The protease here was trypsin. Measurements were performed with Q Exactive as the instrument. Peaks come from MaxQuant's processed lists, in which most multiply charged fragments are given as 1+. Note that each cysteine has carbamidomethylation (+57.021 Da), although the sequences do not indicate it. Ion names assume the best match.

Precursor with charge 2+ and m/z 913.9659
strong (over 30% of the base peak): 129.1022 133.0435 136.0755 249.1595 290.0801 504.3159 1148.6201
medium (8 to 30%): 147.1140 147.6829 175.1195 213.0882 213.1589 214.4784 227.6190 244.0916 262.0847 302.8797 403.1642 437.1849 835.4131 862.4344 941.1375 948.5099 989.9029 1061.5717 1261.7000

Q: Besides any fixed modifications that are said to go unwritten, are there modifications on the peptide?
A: No modifications to list.

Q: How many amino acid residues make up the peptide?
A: 15 amino acid residues.

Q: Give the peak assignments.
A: y(1)+ +K 147.1140, y(4)+ +PFL 504.3159, y(7)+ +DSE 835.4131, y(8)+ +L 948.5099, y(9)+ +L 1061.5717, y(10)+ +S 1148.6201, y(11)+ +I 1261.7000, b(3)+ +YLC 437.1849, y(1)-H2O+ 129.1022, a(2)+ 249.1595, internal CE-CO 262.0847, internal CE 290.0801, internal LCE 403.1642, imm(C(cam)) 133.0435, imm(Y) 136.0755

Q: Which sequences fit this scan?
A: YLCEISLLDSEPFLK (0.99)

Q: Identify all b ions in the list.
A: b3.

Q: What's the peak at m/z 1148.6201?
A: The signal at m/z 1148.6201 corresponds to y(10)+, namely the last 10 residues (SLLDSEPFLK), charge 1+.

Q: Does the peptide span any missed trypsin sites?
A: None present.

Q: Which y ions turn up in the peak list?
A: y1, y4, y7, y8, y9, y10 and y11.